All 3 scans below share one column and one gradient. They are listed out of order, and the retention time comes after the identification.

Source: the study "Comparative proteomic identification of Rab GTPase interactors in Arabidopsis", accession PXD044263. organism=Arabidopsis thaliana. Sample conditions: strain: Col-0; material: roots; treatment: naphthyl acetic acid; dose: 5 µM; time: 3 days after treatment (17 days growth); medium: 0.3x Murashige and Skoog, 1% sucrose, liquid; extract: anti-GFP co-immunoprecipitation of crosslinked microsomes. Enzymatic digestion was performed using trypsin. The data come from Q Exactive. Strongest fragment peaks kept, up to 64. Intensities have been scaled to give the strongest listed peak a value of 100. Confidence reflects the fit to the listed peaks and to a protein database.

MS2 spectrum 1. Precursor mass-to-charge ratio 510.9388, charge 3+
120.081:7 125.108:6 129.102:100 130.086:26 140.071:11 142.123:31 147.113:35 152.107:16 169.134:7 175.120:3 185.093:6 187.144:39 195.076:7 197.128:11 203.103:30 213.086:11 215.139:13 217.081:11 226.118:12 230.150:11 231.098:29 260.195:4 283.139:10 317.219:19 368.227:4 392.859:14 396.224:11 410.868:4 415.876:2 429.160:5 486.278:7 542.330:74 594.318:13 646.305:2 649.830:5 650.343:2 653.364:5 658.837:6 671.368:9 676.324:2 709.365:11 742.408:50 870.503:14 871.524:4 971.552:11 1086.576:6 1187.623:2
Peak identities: 147.113 y1 +K | 260.195 y2 +I | 317.219 y3 +G | 542.330 y5 +PQ | 671.368 y6 +E | 742.408 y7 +A | 870.503 y8 +K | 971.552 y9 +T | 486.278 y9^2+ | 1086.576 y10 +D | 1187.623 y11 +T | 594.318 y11^2+ | 658.837 y12^2+ +E | 709.365 y13^2+ +T | 215.139 b2 +LT | 129.102 y1-18 | 130.086 y1-17 | 653.364 y6-18 | 649.830 y12-18^2+ | 197.128 b2-18 | 187.144 a2 | 203.103 internal TE-28 | 213.086 internal TE-18 | 217.081 internal TD | 226.118 internal PQ | 230.150 internal TK | 231.098 internal TE | 283.139 internal PQG | 396.224 internal PQGI
Candidates:
1) LTETDTKAEPQGIK (prob. 99%)
tR = 30.0 min

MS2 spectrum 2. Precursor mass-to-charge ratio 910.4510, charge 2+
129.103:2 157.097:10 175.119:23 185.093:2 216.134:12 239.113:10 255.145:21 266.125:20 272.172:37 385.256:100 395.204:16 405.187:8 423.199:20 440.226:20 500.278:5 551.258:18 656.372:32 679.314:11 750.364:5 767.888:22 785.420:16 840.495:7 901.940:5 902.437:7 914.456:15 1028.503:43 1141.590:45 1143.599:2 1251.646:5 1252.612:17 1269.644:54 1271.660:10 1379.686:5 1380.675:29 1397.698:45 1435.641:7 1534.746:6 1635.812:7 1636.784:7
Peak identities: 175.119 y1 +R | 272.172 y2 +P | 385.256 y3 +L | 500.278 y4 +D | 656.372 y6 +GV | 785.420 y7 +E | 914.456 y8 +E | 1028.503 y9 +N | 1141.590 y10 +L | 1269.644 y11 +Q | 1397.698 y12 +Q | 1534.746 y13 +H | 767.888 y13^2+ | 1635.812 y14 +T | 185.093 b2 +SP | 423.199 b4 +TH | 551.258 b5 +Q | 679.314 b6 +Q | 1435.641 b13 | 255.145 y2-17 | 1251.646 y11-18 | 1252.612 y11-17 | 1379.686 y12-18 | 1380.675 y12-17 | 405.187 b4-18 | 157.097 a2 | 395.204 a4 | 901.940 prec-17^2+ | 239.113 internal TH | 266.125 internal HQ | 902.437 prec-17^2+ isotope
Candidates:
1) SPTHQQLNEEGVDLPR (prob. 99%)
tR = 42.3 min

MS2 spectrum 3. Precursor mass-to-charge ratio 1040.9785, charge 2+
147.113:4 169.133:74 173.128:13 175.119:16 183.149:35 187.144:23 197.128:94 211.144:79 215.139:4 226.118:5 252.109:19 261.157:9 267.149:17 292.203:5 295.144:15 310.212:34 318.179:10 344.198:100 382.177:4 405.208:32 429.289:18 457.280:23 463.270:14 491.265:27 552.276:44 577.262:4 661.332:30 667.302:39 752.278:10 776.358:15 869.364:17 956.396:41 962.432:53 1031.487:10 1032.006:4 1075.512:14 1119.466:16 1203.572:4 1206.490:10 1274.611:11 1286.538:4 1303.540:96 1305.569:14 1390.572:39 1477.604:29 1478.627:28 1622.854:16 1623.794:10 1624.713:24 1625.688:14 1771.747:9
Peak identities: 147.113 y1 +K | 261.157 y2 +N | 318.179 y3 +G | 405.208 y4 +S | 552.276 y5 +F | 667.302 y6 +D | 869.364 y8 +SD | 956.396 y9 +S | 1119.466 y10 +Y | 1206.490 y11 +S | 1303.540 y12 +P | 1390.572 y13 +S | 1477.604 y14 +S | 1771.747 y16 +FF | 211.144 b2 +IP | 310.212 b3 +V | 457.280 b4 +F | 292.203 b3-18 | 183.149 a2 | 429.289 a4 | 169.133 internal PV-28 | 197.128 internal PV | 267.149 internal FF-28 | 295.144 internal FF | 344.198 internal PVF | 382.177 internal FFS | 491.265 internal PVFF
Candidates:
1) IPVFFSSPSYSSDDFSGNK (prob. 99%)
tR = 71.9 min